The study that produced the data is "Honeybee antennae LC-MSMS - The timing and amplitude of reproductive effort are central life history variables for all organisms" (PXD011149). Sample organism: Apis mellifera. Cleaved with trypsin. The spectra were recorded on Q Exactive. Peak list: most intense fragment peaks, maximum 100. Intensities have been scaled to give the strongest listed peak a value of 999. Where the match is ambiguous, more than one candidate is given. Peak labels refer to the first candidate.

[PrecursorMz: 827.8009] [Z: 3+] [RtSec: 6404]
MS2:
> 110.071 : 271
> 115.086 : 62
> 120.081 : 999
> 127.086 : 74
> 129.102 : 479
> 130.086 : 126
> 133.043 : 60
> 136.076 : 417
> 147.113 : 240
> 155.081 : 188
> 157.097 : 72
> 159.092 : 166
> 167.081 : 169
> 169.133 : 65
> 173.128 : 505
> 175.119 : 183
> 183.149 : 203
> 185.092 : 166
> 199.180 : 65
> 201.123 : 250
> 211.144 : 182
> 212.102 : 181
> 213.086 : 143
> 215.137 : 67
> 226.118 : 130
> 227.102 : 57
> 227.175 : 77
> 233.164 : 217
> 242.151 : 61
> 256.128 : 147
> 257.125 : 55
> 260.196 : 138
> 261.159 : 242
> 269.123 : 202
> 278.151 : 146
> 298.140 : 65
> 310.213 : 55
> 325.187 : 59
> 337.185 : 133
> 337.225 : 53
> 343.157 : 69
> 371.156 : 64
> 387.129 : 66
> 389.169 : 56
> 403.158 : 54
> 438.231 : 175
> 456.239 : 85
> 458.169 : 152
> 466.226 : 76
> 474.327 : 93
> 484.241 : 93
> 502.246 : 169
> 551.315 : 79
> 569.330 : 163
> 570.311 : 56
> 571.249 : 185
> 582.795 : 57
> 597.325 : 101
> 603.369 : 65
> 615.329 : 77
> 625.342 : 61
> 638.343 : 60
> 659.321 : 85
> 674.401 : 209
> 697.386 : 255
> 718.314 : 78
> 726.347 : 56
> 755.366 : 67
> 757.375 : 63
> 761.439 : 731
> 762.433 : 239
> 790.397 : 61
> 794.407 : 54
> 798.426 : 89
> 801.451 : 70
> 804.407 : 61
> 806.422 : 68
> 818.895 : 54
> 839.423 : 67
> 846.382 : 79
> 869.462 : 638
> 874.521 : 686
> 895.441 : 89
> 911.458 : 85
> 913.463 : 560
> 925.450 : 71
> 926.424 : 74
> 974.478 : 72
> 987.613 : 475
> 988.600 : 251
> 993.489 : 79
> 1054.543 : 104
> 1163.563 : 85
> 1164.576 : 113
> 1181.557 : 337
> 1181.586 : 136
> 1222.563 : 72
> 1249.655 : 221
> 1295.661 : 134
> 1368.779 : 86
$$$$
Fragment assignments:
y1+	147.113
y2+	260.196
y4+	474.327
y5+	603.369
y6+	674.401
y7+	761.439
y8+	874.521
y9+	987.613
b2+	201.123
y1-H2O+	129.102
y1-NH3+	130.086
b4-H2O+	337.185
b5-H2O+	438.231
b7-H2O+	638.343
a2+	173.128
int PGT	256.128
int PNG	269.123
int PGTS	343.157
int PGTSIL	569.330
First choice: SIPGTSILQTDPNGLLLSAETILK, strong, 85%
Modified residues: none | Formula: C110H189N27O37 | Precursor mass error: +2.9 ppm | Matched intensity: 31% | Specificity: one end was not made by the enzyme | Stretches of unproven order: S1-I2, P3-L15, T21-I22